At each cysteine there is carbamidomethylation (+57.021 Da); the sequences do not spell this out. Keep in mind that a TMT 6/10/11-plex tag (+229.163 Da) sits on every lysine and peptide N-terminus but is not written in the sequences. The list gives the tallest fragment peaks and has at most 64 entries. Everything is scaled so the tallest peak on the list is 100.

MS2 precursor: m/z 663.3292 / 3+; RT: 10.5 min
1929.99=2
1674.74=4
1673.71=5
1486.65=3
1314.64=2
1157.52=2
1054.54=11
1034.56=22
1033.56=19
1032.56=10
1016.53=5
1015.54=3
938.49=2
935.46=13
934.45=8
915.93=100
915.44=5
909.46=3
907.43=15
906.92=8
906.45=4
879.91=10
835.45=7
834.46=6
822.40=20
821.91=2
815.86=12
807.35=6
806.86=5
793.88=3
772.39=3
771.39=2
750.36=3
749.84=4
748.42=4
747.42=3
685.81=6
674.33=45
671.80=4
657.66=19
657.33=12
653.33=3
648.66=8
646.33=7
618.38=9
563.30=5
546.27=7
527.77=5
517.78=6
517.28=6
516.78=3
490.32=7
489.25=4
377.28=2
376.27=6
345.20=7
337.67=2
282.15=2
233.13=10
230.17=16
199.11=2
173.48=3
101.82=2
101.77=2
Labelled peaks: nothing assigned
Top candidate: unassigned

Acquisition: The sample analysed here came from Chlamydomonas reinhardtii. Experimental condition: material: extracellular vesicles from culture medium. Digested with trypsin. Instrument: Orbitrap Fusion, HCD.